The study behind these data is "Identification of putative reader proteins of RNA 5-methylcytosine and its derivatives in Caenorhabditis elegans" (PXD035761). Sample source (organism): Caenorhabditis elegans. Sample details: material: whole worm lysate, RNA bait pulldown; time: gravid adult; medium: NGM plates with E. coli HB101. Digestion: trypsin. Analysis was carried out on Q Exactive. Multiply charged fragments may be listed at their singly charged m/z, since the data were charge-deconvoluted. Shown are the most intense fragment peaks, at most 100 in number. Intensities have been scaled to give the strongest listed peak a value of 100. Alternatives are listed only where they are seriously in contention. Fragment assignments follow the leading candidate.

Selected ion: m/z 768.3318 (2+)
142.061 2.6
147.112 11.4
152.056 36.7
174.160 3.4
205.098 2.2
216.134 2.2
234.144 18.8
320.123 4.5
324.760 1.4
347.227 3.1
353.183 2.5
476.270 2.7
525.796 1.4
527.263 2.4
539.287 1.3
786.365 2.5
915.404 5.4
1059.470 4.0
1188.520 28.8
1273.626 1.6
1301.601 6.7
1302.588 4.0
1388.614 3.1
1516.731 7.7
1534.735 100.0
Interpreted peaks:
y1+ 147.11
y4+ 476.27
y6+ 786.37
y7+ 915.40
y12+ 1388.61
b2+ 205.10
b3+ 320.12
Plausible peptides:
1. FGDSDVEYM(+15.99)ITDK 0.90
Mods: oxidation on M9 | Monoisotopic mass: 1534.6497 Da | Backbone bonds with an ion: 7 of 12 | Organism: Caenorhabditis elegans